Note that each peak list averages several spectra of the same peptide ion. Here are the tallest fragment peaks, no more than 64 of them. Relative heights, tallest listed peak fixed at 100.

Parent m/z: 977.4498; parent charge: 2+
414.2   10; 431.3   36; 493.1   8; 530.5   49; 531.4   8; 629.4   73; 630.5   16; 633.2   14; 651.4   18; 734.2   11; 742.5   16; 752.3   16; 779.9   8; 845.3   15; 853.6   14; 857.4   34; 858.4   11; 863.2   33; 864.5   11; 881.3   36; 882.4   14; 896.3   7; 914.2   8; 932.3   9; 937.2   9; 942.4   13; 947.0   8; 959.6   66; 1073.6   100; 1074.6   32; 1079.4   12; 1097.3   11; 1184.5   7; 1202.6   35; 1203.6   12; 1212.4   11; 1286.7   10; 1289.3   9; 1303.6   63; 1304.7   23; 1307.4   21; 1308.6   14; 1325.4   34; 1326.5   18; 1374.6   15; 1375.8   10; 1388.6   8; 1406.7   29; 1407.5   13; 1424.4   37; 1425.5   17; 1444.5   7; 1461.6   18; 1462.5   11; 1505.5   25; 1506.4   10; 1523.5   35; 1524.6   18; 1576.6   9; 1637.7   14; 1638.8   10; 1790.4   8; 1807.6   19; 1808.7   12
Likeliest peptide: DDFDSATESEDIVVNGLK (confidence 0.99)
Modified residues: none; Monoisotopic mass: 1952.8851 Da; Bonds covered: 13 of 17; Protein match: L-2-aminoadipate reductase (lys1, P40976); Location: 796-813; Residues the ladder does not order: D1-F3, S9-E10, G16-L17
Annotated peaks: 414.2 [y4-NH3] | 431.3 [y4] | 493.1 [b4] | 530.5 [y5] | 531.4 [y5 M+1] | 629.4 [y6] | 630.5 [y6 M+1] | 633.2 [b6-H2O] | 651.4 [b6] | 734.2 [b7-H2O] | 742.5 [y7] | 752.3 [b7] | 857.4 [y8] | 858.4 [y8 M+1] | 863.2 [b8-H2O] | 881.3 [b8] | 882.4 [b8 M+1] | 1073.6 [y10] | 1074.6 [y10 M+1] | 1079.4 [b10-H2O] | 1097.3 [b10] | 1202.6 [y11] | 1203.6 [y11 M+1] | 1212.4 [b11] | 1286.7 [y12-NH3] | 1303.6 [y12] | 1304.7 [y12 M+1] | 1307.4 [b12-H2O] | 1308.6 [b12-H2O M+1] | 1325.4 [b12] | 1326.5 [b12 M+1] | 1374.6 [y13] | 1424.4 [b13] | 1425.5 [b13 M+1] | 1444.5 [y14-NH3] | 1461.6 [y14] | 1462.5 [y14 M+1] | 1505.5 [b14-H2O] | 1506.4 [b14-H2O M+1] | 1523.5 [b14] | 1524.6 [b14 M+1] | 1576.6 [y15] | 1637.7 [b15] | 1638.8 [b15 M+1] | 1807.6 [b17] | 1808.7 [b17 M+1]

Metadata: The sample originates from Schizosaccharomyces pombe. The spectra were recorded with CID fragmentation. Fragment tolerance: 0.5 m/z.